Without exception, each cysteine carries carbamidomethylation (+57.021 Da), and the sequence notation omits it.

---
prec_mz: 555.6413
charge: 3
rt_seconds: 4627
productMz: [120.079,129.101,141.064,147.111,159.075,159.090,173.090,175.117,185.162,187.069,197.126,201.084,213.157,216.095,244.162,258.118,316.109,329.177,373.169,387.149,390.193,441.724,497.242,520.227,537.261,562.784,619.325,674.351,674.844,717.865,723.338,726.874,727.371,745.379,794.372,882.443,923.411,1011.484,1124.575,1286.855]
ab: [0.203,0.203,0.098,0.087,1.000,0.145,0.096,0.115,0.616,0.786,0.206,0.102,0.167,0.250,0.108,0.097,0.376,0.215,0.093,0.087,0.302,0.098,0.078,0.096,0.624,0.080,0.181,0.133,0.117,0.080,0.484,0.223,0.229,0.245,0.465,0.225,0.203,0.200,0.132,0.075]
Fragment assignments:
175.117,y1
674.351,y6
745.379,y7
882.443,y8
441.724,y8^2
1011.484,y9
1124.575,y10
562.784,y10^2
619.325,y11^2
726.874,y13^2
213.157,b2
727.371,y7-18
497.242,y9-18^2
674.844,y12-17^2
717.865,y13-18^2
185.162,a2
329.177,int SQL
Shortlist: {"LVSQLLEHAQTQAAR": 0.99}
PTMs: none; Theoretical neutral mass: 1663.9006 Da; Matched intensity: 34%; Bond coverage: 8 of 14; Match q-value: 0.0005; Residues the ladder does not order: L1-V2, S3-Q4, Q10-A14

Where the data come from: Experimental condition: organism: Nicotiana benthamiana. The protease used was trypsin. MS2 spectra: HCD, acquired on Orbitrap Exploris 480.